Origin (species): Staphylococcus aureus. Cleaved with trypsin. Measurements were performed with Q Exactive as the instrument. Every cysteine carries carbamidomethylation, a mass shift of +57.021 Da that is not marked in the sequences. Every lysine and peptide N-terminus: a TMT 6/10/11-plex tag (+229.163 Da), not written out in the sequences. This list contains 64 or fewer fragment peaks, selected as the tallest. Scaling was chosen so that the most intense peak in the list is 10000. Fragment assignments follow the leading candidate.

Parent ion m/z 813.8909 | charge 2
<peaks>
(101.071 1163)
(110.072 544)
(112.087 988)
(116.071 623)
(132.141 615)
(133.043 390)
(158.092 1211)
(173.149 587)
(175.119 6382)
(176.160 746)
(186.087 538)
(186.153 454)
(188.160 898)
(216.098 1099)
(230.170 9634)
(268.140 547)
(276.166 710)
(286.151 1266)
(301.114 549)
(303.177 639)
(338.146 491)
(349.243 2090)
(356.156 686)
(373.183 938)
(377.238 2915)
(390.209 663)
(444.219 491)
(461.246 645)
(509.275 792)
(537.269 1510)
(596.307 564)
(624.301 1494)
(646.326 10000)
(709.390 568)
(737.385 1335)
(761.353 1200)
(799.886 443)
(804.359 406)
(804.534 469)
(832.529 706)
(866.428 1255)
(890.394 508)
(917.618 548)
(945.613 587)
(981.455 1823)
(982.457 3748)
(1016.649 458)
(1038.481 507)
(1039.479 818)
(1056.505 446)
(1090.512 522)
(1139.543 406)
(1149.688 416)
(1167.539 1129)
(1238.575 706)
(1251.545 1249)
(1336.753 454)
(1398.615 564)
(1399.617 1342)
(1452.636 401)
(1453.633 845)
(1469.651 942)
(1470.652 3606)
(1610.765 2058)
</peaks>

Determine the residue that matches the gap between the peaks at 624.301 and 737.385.
The gap is 113.084, which matches leucine or isoleucine (L/I), residue mass 113.084.

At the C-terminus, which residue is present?
R (arginine).

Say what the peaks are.
175.12 [y1], 303.18 [y2], 390.21 [y3], 461.25 [y4], 646.33 [y6], 761.35 [y7], 890.39 [y8], 1090.51 [y10], 377.24 [b1], 537.27 [b2], 624.30 [b3], 737.39 [b4], 866.43 [b5], 981.46 [b6], 1038.48 [b7], 158.09 [y1-NH3], 286.15 [y2-NH3], 373.18 [y3-NH3], 444.22 [y4-NH3], 349.24 [a1], 509.28 [a2], 596.31 [a3], 709.39 [a4], 186.09 [int GQ], 216.10 [int SQ], 301.11 [int DGQ], 101.07 [imm. Q], 112.09 [imm. R-NH3], 133.04 [imm. C(cam)], 230.17 [whole tag]

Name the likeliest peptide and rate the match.
FCSLEDGQASQR, secure, 99%

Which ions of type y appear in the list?
y1, y2, y3, y4, y6, y7, y8 and y10.

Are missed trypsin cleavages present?
Zero missed sites.

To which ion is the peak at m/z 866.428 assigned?
Identity of m/z 866.428: b5 - the first 5 residues (FCSLE), charge 1+.

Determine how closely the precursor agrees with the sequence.
theoretical_mz=813.8908; error=+0.1 ppm.